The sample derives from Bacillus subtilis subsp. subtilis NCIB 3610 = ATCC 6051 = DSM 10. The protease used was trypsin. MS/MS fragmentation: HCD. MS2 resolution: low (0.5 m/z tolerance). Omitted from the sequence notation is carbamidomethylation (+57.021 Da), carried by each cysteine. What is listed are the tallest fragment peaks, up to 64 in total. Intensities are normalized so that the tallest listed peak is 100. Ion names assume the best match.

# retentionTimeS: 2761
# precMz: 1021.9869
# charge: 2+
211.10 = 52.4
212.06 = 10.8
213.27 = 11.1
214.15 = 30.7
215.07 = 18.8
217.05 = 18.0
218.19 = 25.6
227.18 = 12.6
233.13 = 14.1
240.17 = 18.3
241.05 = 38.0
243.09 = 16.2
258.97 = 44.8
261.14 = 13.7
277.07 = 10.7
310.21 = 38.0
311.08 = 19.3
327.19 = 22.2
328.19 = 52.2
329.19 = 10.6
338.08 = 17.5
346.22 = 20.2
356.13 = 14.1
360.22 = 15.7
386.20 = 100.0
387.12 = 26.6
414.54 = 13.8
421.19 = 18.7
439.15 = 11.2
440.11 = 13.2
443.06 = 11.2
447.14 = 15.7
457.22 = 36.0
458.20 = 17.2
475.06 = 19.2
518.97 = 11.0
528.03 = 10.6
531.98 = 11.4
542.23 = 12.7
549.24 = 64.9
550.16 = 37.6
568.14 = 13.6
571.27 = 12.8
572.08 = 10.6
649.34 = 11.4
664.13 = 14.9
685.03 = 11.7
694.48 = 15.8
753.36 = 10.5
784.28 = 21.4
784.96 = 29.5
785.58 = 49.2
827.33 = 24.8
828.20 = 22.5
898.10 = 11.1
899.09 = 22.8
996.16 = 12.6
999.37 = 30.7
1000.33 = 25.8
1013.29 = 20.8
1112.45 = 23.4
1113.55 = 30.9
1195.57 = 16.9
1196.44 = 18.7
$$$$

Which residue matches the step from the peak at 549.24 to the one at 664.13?
The interval measures 114.89 and matches aspartate (D), residue mass 115.03.

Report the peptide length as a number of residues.
It contains 18 residues.

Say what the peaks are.
y2 at 218.19, y4 at 386.20, y5 at 549.24, y6 at 664.13, y7 at 827.33, y9 at 999.37, y10 at 1112.45, y14²⁺ at 784.96, b2 at 217.05, b4 at 475.06, b7 at 784.28, a4 at 447.14, y4 M+1 at 387.12

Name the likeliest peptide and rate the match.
{"ESEEPIVM(ox)LTAYDYPAAK": 0.99}

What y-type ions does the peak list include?
y2, y4, y5, y6, y7, y9, y10 and y14.

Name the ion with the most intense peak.
Identity of m/z 386.20: y4 - the last 4 residues (PAAK), charge 1+.

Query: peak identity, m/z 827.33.
m/z 827.33 = y7; the last 7 residues (YDYPAAK), charge 1+.